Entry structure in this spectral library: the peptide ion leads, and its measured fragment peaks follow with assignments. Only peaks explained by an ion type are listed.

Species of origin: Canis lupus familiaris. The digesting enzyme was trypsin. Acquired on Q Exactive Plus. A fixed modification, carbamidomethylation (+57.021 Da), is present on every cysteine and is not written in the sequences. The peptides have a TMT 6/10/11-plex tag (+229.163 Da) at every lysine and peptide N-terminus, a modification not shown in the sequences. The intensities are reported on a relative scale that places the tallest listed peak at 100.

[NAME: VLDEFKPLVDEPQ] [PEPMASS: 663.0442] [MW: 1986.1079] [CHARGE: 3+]
807.984	20% [b10^2]
686.391	8% [b4]
595.865	26% [b6^2]
557.345	10% [b3]
329.239	17% [b1]
301.243	11% [a1]
244.129	59% [y2]
230.170	100% [cleaved tag]
227.102	10% [y2-17]
147.076	27% [y1]
120.081	61% [immonium F]
101.071	10% [immonium Q]
Estimated confidence: 0.99

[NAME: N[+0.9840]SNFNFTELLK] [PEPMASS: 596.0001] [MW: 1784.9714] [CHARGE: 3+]
807.387	15% [b5]
693.338	13% [b4]
665.351	6% [a4]
602.446	22% [y3]
546.273	23% [b3]
489.361	44% [y2]
376.276	77% [y1]
345.197	20% [b1]
230.170	100% [cleaved tag]
120.081	96% [immonium F]
102.055	11% [immonium E]
Estimated confidence: 0.98